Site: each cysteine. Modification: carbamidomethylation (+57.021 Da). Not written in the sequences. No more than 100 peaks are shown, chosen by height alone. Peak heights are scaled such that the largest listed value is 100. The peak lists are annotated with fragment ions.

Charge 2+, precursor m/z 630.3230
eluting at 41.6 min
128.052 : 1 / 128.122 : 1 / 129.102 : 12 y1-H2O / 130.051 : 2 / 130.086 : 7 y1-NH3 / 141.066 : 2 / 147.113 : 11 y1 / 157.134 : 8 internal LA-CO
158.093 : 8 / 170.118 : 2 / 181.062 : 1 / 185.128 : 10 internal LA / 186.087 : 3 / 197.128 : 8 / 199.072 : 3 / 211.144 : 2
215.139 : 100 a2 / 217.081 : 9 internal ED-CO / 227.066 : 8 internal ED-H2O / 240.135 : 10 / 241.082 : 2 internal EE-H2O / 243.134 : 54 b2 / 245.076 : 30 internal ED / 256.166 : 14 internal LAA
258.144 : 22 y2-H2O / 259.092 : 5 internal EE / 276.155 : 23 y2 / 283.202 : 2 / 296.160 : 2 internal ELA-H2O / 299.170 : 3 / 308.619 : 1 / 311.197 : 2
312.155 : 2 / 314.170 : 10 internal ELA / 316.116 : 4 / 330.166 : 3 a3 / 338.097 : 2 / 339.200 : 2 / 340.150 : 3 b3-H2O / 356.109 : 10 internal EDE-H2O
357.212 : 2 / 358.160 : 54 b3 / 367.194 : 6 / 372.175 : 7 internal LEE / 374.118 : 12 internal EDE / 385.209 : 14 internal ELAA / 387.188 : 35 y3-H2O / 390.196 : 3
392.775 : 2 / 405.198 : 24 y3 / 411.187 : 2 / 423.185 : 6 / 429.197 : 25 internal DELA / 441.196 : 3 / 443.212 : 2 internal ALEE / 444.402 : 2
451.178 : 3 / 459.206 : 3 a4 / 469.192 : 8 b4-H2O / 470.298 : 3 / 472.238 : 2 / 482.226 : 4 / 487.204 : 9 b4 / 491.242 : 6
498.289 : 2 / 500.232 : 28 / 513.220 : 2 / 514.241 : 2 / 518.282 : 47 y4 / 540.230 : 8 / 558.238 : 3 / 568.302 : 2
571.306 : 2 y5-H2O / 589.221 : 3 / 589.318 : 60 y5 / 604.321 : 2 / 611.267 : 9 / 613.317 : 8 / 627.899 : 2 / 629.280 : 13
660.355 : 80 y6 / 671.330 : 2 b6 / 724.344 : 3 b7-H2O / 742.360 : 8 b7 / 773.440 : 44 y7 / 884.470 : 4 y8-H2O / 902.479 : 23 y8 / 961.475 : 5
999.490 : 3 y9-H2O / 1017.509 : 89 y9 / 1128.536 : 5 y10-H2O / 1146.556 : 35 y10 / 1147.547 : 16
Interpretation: IEDELAALEEK [high]
Modified residues: none
Chemical formula: C54H90N12O22
Backbone bonds with an ion: 10 of 10
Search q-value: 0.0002
Precursor neutral mass: 1258.631 Da
Order taken from the database: none

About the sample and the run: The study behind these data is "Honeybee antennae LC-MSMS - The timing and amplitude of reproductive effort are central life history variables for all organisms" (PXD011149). The biological material was derived from Apis mellifera. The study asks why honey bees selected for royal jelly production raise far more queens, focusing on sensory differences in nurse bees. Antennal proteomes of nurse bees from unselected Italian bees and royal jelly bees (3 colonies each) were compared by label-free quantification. Protease used: trypsin. The spectra were recorded on Q Exactive.